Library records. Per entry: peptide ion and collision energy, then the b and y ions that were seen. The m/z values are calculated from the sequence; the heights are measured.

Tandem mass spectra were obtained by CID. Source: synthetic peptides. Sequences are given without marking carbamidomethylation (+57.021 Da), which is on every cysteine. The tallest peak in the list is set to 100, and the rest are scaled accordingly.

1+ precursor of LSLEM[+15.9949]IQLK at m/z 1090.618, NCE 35
388.255 36 y3+
443.250 6 b4+
501.340 27 y4+
590.285 15 b5+
648.375 41 y5+
703.370 41 b6+
777.417 21 y6+
831.428 100 b7+
890.502 12 y7+
944.512 99 b8+
977.534 17 y8+

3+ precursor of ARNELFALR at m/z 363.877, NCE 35
144.605 1 y2++
175.119 9 y1+
180.124 2 y3++
228.146 5 b2+
236.119 2 b4++
253.658 35 y4++
288.203 10 y2+
292.661 70 b5++
310.200 3 y5++
342.188 3 b3+
359.240 38 y3+
374.721 1 y6++
401.714 14 b7++
431.743 1 y7++
458.256 3 b8++
471.231 23 b4+
506.309 100 y4+
584.315 24 b5+
619.393 1 y5+
731.383 2 b6+
802.421 1 b7+

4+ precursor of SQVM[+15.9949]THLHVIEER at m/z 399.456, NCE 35
175.119 1 y1+
216.098 8 b2+
217.106 1 y3++
261.477 1 y6+++
273.648 1 y4++
299.171 1 y7+++
304.162 2 y2+
315.166 1 b3+
317.489 1 b8+++
323.182 2 y5++
344.858 1 y8+++
350.511 1 b9+++
350.658 1 b6++
388.206 1 b10+++
407.200 1 b7++
427.552 5 y10+++
431.220 1 b11+++
433.204 6 y3+
448.253 1 y7++
460.575 100 y11+++
474.234 1 b12+++
475.729 3 b8++
503.261 2 y12+++
516.783 2 y8++
525.263 3 b9++
546.288 3 y4+
563.249 1 b5+
567.307 2 y9++
581.805 1 b10++
640.824 1 y10++
645.357 1 y5+
646.327 1 b11++
690.359 1 y11++
700.308 1 b6+
710.848 1 b12++
754.388 1 y12++
782.416 1 y6+
813.392 1 b7+
895.500 1 y7+
950.451 1 b8+
1049.520 1 b9+

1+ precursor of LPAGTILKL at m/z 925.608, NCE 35
260.197 1 y2+
282.181 1 b3+
339.203 2 b4+
373.281 3 y3+
440.250 12 b5+
486.365 3 y4+
553.334 60 b6+
587.413 2 y5+
644.434 19 y6+
666.419 37 b7+
715.471 9 y7+
794.513 100 b8+
812.524 25 y8+

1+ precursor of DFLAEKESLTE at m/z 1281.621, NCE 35
376.187 3 b3+
447.224 6 b4+
449.224 1 y4+
576.266 22 b5+
578.267 1 y5+
704.361 11 b6+
706.362 26 y6+
833.404 67 b7+
835.404 16 y7+
906.441 14 y8+
920.436 42 b8+
1019.526 16 y9+
1033.520 96 b9+
1134.568 100 b10+
1166.594 79 y10+

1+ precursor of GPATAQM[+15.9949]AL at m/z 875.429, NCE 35
327.166 3 b4+
350.174 11 y3+
398.203 4 b5+
478.233 28 y4+
526.262 34 b6+
549.270 16 y5+
650.318 43 y6+
673.297 45 b7+
721.355 7 y7+
744.334 100 b8+
818.408 4 y8+

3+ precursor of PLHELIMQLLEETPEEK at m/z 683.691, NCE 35
203.103 1 y3++
211.144 1 b2+
239.126 1 b4++
251.629 1 y4++
276.155 4 y2+
302.153 1 y5++
348.203 4 b3+
352.211 1 b6++
405.198 2 y3+
417.731 2 b7++
431.195 4 y7++
477.246 3 b4+
481.760 31 b8++
487.737 18 y8++
502.251 79 y4+
538.302 56 b9++
544.280 7 y9++
590.330 11 b5+
594.844 89 b10++
603.298 56 y5+
608.309 12 y10++
659.365 50 b11++
703.414 18 b6+
723.887 58 b12++
730.371 5 y12++
732.341 50 y6+
774.411 84 b13++
822.937 2 b14++
834.454 10 b7+
851.434 3 y14++
861.384 100 y7+
887.458 15 b15++
951.979 26 b16++
962.513 17 b8+
974.468 40 y8+
976.506 4 y16++
1075.597 22 b9+
1087.552 10 y9+
1188.681 7 b10+
1215.610 1 y10+
1317.724 1 b11+
1346.651 1 y11+
1446.766 1 b12+
1547.814 1 b13+

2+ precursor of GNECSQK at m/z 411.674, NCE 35
147.113 30 y1+
172.072 50 b2+
275.171 11 y2+
301.114 41 b3+
326.142 16 y5++
362.203 29 y3+
383.163 60 y6++
461.145 6 b4+
522.234 88 y4+
651.277 100 y5+
676.236 13 b6+

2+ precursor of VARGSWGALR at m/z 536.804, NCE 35
171.113 4 b2+
175.119 28 y1+
288.203 7 y2+
327.214 27 b3+
329.177 3 b6++
345.190 2 y6++
357.688 2 b7++
359.240 8 y3+
373.701 6 y7++
384.235 6 b4+
393.206 4 b8++
416.262 17 y4+
449.748 4 b9++
451.751 21 y8++
471.267 13 b5+
487.270 11 y9++
602.341 22 y5+
657.347 12 b6+
689.373 12 y6+
714.368 16 b7+
746.394 100 y7+
785.405 75 b8+
898.489 79 b9+
902.495 5 y8+
973.533 1 y9+

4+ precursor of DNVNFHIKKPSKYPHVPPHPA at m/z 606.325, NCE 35
187.108 18 y2+
211.113 1 y4++
230.077 18 b2+
252.138 1 y7+++
259.640 3 y5++
284.489 3 y8+++
309.174 2 y6++
323.503 2 b8+++
324.167 6 y3+
329.146 5 b3+
364.162 1 b6++
366.201 1 b9+++
377.703 3 y7++
381.542 2 y10+++
398.552 2 b10+++
421.219 4 y4+
426.230 10 y8++
427.563 3 b11+++
442.903 10 y12+++
443.188 10 b4+
470.261 2 b12+++
484.751 5 b8++
485.602 7 y13+++
518.272 64 y5+
524.616 8 b13+++
528.300 8 y14+++
548.799 18 b9++
565.995 14 y15+++
571.809 16 y10++
590.257 11 b5+
597.325 27 b10++
611.681 8 y16+++
615.325 5 y11++
617.341 11 y6+
660.704 11 y17+++
663.851 46 y12++
668.027 6 b17+++
704.888 8 b12++
727.316 12 b6+
727.899 20 y13++
731.741 100 y19+++
746.064 58 b19+++
754.399 7 y7+
769.755 7 y20+++
778.415 14 b20+++
786.420 9 b13++
791.946 6 y14++
840.400 9 b7+
848.488 4 y15++
851.452 9 y8+
903.476 5 b15++
917.018 2 y16++
953.010 24 b16++
968.495 7 b8+
990.552 3 y17++
1001.536 2 b17++
1014.516 2 y9+
1047.573 1 y18++
1050.063 1 b18++
1096.590 3 b9+
1118.592 1 b19++
1142.611 1 y10+
1154.129 1 y20++
1229.643 1 y11+
1326.695 1 y12+
1408.770 1 b12+
1571.833 1 b13+

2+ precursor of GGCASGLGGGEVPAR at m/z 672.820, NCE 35
246.156 1 y2+
275.081 2 b3+
343.185 73 y7++
343.209 73 y3+
346.118 3 b4+
428.238 3 y9++
433.150 8 b5+
442.277 29 y4+
490.171 4 b6+
500.265 1 y11++
535.783 4 y12++
571.320 10 y5+
603.255 18 b7+
615.798 25 y13++
628.341 44 y6+
644.309 5 y14++
660.277 14 b8+
685.363 34 y7+
717.298 1 b9+
742.384 100 y8+
774.320 3 b10+
855.468 21 y9+
903.362 9 b11+
912.490 37 y10+
999.522 21 y11+
1002.431 33 b12+
1070.559 11 y12+
1099.484 1 b13+
1170.521 2 b14+
1230.590 1 y13+

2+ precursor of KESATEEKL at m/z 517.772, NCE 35
258.145 32 b2+
259.134 4 b5++
260.197 28 y2+
323.656 3 b6++
345.177 5 b3+
388.177 15 b7++
389.203 48 y7++
389.239 48 y3+
416.214 11 b4+
452.225 45 b8++
453.724 6 y8++
619.330 14 y5+
646.304 92 b6+
690.367 6 y6+
775.347 100 b7+
777.399 72 y7+
903.442 35 b8+
906.441 72 y8+

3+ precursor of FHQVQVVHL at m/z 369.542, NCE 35
132.102 2 y1+
135.084 1 y2++
143.071 1 b2++
207.100 1 b3++
234.152 13 y4++
256.634 9 b4++
269.161 9 y2+
285.135 6 b2+
298.182 28 y5++
320.664 85 b5++
347.716 14 y6++
368.229 1 y3+
411.745 2 y7++
413.193 26 b3+
419.732 1 b7++
467.298 100 y4+
480.275 2 y8++
488.262 6 b8++
512.262 24 b4+
595.356 11 y5+
640.320 10 b5+
694.425 1 y6+
739.389 1 b6+
822.483 1 y7+
838.457 1 b7+